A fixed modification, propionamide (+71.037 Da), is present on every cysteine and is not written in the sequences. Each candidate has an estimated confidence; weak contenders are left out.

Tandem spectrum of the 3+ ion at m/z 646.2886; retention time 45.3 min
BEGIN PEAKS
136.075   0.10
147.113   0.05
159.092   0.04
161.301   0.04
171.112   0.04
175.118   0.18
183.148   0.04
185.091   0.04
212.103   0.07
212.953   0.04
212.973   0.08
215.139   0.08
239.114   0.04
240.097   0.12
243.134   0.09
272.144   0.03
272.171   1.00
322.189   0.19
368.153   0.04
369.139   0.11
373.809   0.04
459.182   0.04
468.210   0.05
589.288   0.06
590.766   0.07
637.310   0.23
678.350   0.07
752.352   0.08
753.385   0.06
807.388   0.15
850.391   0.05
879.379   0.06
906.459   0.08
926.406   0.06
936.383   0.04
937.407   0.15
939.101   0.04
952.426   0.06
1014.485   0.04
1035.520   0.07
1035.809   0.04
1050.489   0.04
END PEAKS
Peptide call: NPDADKSPWCYTTDPR, highly likely, 90%
PTMs: only the fixed ones
Chemical formula: C83H121N23O29S
Calculated monoisotopic mass: 1935.8421 Da
Error: +1.0 ppm
Intensity explained: 40%
Bond coverage: 6 of 15
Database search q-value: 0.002
Protein match: Plasminogen (PLG, P06868)
Precursor neutral mass: 1935.844 Da
Order not shown by the fragments: N1-P2, D3-W9, T12-D14
Peak assignments: imm. Y = 136.075, imm. W = 159.092, y1 = 175.118, b2 = 212.103, y2 = 272.171, y5 = 589.288, y6 = 752.352, y7 = 926.406

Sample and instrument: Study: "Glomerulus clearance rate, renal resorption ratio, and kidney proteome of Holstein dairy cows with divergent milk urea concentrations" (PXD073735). The sample analysed here came from Bos taurus. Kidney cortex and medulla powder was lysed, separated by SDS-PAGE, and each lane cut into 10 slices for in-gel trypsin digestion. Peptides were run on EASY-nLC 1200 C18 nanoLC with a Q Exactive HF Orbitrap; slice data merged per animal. Digestion of the proteins employed trypsin. Data acquired on Q Exactive HF.